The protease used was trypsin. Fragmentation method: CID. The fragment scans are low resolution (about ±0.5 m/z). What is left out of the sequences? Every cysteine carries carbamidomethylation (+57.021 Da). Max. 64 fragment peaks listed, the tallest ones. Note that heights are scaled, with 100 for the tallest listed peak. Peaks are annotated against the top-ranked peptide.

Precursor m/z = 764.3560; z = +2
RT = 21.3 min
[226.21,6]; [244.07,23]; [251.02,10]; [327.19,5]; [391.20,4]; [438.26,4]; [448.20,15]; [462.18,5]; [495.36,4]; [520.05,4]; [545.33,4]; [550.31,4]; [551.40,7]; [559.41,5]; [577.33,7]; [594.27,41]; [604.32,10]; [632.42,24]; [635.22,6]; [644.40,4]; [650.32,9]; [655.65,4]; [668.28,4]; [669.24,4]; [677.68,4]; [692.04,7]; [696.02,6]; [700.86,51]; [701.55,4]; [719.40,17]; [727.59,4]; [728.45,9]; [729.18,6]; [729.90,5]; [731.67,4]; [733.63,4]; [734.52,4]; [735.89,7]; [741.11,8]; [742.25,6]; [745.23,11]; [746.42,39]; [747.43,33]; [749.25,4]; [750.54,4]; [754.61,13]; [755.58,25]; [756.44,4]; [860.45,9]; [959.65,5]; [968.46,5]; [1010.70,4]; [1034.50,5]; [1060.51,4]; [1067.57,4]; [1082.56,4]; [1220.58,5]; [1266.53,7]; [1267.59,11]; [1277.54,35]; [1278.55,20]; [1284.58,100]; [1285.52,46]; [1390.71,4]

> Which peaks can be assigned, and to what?
* 244.07 = y2 +PK
* 746.42 = y6
* 860.45 = y7 +N
* 959.65 = y8 +V
* 1060.51 = y9 +T
* 1220.58 = y10 +C
* 1277.54 = y11 +G
* 1390.71 = y12 +L
* 696.02 = y12^2
* 251.02 = b2 +HL
* 668.28 = b6
* 968.46 = b8 +NW
* 1082.56 = b9 +N
* 1284.58 = b11 +SD
* 226.21 = y2-18
* 728.45 = y6-18
* 551.40 = b5-18
* 650.32 = b6-18
* 1266.53 = b11-18
* 1267.59 = b11-17
* 755.58 = precursor-18^2
* 1278.55 = y11 iso1
* 1285.52 = b11 iso1

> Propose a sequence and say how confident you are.
1) HLGCTVNWNSDPK, firm

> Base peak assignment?
m/z 1284.58 is identified as b11, representing the first 11 residues (HLGCTVNWNSD), charge 1+.